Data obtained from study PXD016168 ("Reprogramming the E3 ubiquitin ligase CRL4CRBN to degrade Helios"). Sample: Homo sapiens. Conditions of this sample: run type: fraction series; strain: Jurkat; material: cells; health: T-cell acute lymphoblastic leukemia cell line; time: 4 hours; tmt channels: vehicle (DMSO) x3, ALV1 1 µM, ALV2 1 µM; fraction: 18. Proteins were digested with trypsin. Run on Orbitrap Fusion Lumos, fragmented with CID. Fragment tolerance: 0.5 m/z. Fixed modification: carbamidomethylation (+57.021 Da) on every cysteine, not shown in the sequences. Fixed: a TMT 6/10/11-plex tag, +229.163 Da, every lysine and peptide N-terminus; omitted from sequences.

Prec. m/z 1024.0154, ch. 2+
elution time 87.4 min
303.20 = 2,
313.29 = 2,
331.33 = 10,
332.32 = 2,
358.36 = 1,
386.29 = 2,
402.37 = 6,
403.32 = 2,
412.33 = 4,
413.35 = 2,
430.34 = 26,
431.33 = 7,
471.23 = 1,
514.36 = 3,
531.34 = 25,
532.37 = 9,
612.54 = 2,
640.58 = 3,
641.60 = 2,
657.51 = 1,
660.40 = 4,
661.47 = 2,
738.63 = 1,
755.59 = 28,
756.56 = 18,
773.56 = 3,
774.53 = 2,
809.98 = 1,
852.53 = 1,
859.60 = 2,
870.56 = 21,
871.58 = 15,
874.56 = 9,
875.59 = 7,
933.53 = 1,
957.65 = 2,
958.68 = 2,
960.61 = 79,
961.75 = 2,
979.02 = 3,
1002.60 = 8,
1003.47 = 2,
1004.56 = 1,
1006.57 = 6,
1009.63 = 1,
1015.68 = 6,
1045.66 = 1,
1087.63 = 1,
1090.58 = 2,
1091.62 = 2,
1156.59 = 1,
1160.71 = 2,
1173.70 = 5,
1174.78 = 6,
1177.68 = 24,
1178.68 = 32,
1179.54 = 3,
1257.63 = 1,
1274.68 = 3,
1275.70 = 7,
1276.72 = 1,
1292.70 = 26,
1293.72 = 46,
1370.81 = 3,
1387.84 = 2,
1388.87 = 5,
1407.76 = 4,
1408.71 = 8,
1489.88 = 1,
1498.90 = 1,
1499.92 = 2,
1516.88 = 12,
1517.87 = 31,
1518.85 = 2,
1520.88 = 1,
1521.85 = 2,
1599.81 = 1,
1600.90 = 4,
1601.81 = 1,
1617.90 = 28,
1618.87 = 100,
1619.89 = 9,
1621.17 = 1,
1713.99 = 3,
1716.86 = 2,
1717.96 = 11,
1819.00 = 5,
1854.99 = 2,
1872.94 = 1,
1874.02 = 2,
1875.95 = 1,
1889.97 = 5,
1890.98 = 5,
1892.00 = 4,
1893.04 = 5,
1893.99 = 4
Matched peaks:
755.59 b5
1617.90 y14
430.34 b2
1292.70 y11
531.34 y4
1177.68 y10
870.56 b6
1516.88 b12
331.33 b1
532.37 y4 M+1
874.56 y7
1275.70 y11-17
431.33 b2 M+1
402.37 a2
1173.70 b9
412.33 b2-18
1407.76 y12
1600.90 y14-17
660.40 y5
514.36 y4-17
773.56 y6
1370.81 b11-17
640.58 b4
1387.84 b11
1854.99 b15-18
303.20 a1
774.53 y6 M+1
661.47 y5 M+1
413.35 b2-18 M+1
1601.81 y14-17 M+1
1498.90 b12-18
1276.72 y11-17 M+1
Leading candidate: TVPIDDSSETLEPVCR
Confidence: 99%
Competing matches: none found
Elemental formula: C83[13C]4H144N21[15N]O32S
Calculated monoisotopic mass: 2046.0142 Da
Precursor mass error: +1.0 ppm
Matched intensity: 37%
Cleavages seen: 9 of 15
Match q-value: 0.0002
Protein match: Ubiquitin carboxyl-terminal hydrolase 16 (USP16, Q9Y5T5)
Residues: 10-25
Neutral mass: 2046.016 Da